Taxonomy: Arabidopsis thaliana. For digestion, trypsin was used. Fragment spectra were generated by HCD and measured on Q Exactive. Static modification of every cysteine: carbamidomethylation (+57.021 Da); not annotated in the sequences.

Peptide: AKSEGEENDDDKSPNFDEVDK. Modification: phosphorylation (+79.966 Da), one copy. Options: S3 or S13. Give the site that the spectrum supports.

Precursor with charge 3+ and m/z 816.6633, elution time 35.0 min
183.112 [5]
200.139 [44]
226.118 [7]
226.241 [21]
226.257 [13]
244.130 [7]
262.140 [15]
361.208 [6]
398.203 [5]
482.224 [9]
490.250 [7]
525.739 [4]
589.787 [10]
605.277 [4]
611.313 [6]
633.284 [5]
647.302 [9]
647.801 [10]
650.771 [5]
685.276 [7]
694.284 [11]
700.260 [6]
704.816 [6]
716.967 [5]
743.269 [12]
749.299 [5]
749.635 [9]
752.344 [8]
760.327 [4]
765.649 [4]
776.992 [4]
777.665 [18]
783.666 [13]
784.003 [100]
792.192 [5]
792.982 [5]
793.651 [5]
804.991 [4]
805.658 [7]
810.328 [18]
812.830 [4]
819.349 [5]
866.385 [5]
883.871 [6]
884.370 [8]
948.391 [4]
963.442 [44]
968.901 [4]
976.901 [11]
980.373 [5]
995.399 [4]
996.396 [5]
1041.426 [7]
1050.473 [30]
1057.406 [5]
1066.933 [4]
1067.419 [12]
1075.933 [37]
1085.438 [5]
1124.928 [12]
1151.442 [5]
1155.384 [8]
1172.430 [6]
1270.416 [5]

Localization to S3 is in line with y10++ at 589.787, y17++ at 976.901 and y9 at 1050.473; localization to S13 is not. So it is S3: AKS(+79.97)EGEENDDDKSPNFDEVDK.

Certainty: 99%
Assignments: y2 (262.140), y3 (361.208), y4 (490.250), y5 (605.277), y6 (752.344), y7 (866.385), y8 (963.442), y8++ (482.224), y9 (1050.473), y9++ (525.739), y10++ (589.787), y11++ (647.302), y12++ (704.816), y14++ (819.349), y15++ (883.871), y16++ (948.391), y17++ (976.901), y18++ (1041.426), y19++ (1124.928), y20+++ (792.982), b2 (200.139), b10 (1155.384), b11 (1270.416), b13++ (743.269), b20++ (1151.442), y2-H2O (244.130), y19-H3PO4++ (1075.933), b2-NH3 (183.112), b4-H3PO4 (398.203), b10-H3PO4 (1057.406), b11-H3PO4 (1172.430), b12-H3PO4++ (650.771), b13-H3PO4++ (694.284), b18-H3PO4++ (995.399), parent-H3PO4+++ (784.003), y11++ isotope (647.801), y15++ isotope (884.370)